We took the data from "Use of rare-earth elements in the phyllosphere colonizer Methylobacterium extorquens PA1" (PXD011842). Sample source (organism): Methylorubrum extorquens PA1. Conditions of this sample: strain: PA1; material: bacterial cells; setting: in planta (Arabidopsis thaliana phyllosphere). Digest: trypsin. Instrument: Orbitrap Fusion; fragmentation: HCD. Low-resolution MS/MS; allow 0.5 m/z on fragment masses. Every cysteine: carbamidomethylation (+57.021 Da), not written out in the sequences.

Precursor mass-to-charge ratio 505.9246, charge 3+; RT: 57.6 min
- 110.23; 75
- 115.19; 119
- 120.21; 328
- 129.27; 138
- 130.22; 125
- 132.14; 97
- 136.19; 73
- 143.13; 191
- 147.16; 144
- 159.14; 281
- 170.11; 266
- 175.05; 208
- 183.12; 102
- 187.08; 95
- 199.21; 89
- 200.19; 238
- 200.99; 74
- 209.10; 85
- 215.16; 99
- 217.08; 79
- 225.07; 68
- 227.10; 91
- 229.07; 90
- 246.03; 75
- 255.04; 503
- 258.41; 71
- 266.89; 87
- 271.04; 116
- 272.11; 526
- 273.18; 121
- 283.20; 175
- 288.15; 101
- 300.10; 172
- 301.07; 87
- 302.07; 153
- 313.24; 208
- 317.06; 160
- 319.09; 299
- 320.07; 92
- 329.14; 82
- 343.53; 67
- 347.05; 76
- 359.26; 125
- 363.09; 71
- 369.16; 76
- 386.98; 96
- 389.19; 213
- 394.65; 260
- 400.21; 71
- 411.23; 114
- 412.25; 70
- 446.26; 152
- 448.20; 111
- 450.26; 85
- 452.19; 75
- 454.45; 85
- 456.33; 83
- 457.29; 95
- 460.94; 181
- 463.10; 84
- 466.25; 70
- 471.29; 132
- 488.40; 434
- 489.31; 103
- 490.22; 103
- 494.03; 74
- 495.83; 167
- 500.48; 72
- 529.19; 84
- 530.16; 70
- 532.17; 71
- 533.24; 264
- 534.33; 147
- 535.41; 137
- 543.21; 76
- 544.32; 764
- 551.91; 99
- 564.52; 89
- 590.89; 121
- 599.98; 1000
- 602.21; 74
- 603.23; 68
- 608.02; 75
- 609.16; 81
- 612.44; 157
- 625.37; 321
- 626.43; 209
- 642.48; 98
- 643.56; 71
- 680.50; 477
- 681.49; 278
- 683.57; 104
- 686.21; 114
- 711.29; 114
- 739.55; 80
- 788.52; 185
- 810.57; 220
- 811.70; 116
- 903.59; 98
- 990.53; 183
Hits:
- WIEPSDYHVTLR	firm, 99%
Theoretical neutral mass: 1514.7518 Da
Mass error: +0.1 ppm
Precursor neutral mass: 1514.752 Da
Order not fixed by the main ion series: W1-I2
Peaks accounted for:
- 175.05: y(1)
- 288.15: y(2)
- 389.19: y(3)
- 488.40: y(4)
- 625.37: y(5)
- 788.52: y(6)
- 394.65: y(6)++
- 903.59: y(7)
- 452.19: y(7)++
- 990.53: y(8)
- 495.83: y(8)++
- 544.32: y(9)++
- 609.16: y(10)++
- 300.10: b(2)
- 446.26: b(7)++
- 564.52: b(9)++
- 599.98: y(10)-H2O++
- 411.23: b(3)-H2O
- 272.11: a(2)
- 110.23: immonium H
- 136.19: immonium Y
- 159.14: immonium W
- 489.31: y(4) 13C